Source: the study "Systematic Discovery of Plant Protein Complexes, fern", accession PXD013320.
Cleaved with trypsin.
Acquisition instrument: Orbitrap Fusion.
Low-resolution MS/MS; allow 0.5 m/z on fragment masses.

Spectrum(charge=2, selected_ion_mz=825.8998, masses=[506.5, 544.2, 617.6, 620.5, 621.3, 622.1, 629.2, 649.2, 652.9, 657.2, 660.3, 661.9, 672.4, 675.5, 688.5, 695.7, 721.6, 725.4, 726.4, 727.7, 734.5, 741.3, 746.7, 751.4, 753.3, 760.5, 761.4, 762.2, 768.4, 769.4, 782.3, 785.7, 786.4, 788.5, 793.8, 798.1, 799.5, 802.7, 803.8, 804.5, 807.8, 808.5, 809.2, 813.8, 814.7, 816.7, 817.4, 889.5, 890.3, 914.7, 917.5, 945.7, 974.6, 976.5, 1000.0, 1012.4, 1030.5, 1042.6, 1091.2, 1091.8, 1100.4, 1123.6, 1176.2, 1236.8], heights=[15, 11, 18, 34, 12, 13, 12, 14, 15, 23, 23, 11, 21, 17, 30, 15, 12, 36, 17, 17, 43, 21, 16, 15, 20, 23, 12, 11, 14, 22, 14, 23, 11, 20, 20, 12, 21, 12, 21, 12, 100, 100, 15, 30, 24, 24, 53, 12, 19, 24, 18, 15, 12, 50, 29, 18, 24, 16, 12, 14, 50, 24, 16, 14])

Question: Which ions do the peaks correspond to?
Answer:
prec-H2O(2+) 817.4
y9 976.5
y7 734.5
b9 1030.5
y10 1123.6
b6-H2O 657.2
b7 788.5
b8 917.5
b6 675.5
y11 1236.8
y6 621.3

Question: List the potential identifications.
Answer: DLDALM(+15.99)LELDGTSNK (0.99)

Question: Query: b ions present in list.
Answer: b6, b7, b8 and b9.